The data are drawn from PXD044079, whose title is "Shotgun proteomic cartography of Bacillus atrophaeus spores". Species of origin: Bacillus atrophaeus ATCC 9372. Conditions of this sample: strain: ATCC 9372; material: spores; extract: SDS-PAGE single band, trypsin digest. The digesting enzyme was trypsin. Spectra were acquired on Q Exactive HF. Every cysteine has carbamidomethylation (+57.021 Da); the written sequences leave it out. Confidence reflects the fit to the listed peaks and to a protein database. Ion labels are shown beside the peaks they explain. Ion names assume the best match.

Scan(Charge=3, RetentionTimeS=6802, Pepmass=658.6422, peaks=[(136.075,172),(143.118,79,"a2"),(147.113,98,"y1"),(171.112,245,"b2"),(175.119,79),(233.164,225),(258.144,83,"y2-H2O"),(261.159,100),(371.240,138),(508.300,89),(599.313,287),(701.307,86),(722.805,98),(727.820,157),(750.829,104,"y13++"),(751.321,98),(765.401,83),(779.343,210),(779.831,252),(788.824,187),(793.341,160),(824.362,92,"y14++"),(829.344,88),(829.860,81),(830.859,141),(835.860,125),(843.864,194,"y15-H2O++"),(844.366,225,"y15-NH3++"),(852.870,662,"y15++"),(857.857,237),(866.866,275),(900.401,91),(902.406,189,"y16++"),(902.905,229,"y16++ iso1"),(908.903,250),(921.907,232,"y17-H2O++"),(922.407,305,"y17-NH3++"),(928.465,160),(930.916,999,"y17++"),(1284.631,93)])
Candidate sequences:
  IGVGFNAATGEWVNMIEK with a calcium ion in place of two protons (+37.947 Da) (unlocalised) [40%]
Measured neutral mass: 1972.905 Da